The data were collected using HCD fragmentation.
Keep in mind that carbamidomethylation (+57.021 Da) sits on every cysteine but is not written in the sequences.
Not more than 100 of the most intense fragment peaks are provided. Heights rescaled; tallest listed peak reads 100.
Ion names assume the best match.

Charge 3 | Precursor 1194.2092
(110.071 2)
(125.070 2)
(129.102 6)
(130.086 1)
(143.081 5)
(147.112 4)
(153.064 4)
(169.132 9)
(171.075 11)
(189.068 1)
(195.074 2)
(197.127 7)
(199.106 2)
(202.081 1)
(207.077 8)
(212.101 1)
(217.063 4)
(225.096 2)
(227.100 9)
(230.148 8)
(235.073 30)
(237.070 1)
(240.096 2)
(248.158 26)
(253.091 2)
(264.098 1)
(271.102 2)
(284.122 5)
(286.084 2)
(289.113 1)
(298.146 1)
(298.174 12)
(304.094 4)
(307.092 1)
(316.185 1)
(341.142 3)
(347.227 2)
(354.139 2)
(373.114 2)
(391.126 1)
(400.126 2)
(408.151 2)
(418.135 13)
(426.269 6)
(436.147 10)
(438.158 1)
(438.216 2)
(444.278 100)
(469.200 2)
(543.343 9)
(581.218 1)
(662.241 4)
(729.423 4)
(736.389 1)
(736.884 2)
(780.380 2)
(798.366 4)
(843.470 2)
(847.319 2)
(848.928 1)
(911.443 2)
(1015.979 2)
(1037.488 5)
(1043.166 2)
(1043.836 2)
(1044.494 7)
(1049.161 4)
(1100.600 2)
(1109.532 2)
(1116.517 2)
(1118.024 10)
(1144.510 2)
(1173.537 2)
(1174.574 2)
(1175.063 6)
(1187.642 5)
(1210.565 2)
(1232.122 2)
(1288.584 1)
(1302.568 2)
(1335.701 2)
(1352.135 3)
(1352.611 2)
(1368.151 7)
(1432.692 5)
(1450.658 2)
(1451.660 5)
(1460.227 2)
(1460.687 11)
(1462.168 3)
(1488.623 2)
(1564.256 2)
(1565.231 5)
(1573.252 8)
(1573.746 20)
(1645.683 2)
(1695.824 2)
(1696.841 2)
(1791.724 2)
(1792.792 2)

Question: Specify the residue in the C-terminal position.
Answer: Lysine (K).

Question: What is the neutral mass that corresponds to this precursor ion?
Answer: 3579.606 Da [(m/z − 1.00728) × 3].

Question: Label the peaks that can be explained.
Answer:
- y1+, 147.112
- y2+, 248.158
- y3+, 347.227
- y4+, 444.278
- y5+, 543.343
- y6+, 729.423
- y7+, 843.470
- y10+, 1100.600
- y11+, 1187.642
- y13++, 736.389
- y15+, 1695.824
- y18++, 1015.979
- y19++, 1044.494
- y20++, 1118.024
- y21++, 1174.574
- y30++, 1573.252
- b2+, 235.073
- b4+, 436.147
- b6+, 662.241
- b9+, 847.319
- y1-H2O+, 129.102
- y1-NH3+, 130.086
- y2-H2O+, 230.148
- y4-H2O+, 426.269
- y30-H2O++, 1564.256
- b2-CH4SO+, 171.075
- b2-H2O+, 217.063
- b3-H2O+, 304.094
- b4-H2O+, 418.135
- b5-CH4SO+, 469.200
- a2+, 207.077
- a4+, 408.151
- internal VP-CO, 169.132
- internal VP, 197.127
- internal PE-CO, 199.106
- internal SN, 202.081
- internal NP, 212.101
- internal HS, 225.096
- internal PE, 227.100
- internal DH, 253.091
- internal SSN-H2O, 271.102
- internal PEG, 284.122
- internal SSN, 289.113
- internal PVT, 298.174
- internal NPE, 341.142
- imm(H), 110.071
- y13++ isotope, 736.884
- y30++ isotope, 1573.746
- y15+ isotope, 1696.841

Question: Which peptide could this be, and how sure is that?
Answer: M[Oxidation]SSNPEGGAGSELIFGGYDHSHFSGSLNWVPVTK
Chance of being right: 99%

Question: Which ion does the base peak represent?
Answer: m/z 444.278 is y4+: the last 4 residues (PVTK), charge 1+.

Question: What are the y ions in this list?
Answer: y1, y2, y3, y4, y5, y6, y7, y10, y11, y13, y15, y18, y19, y20, y21 and y30.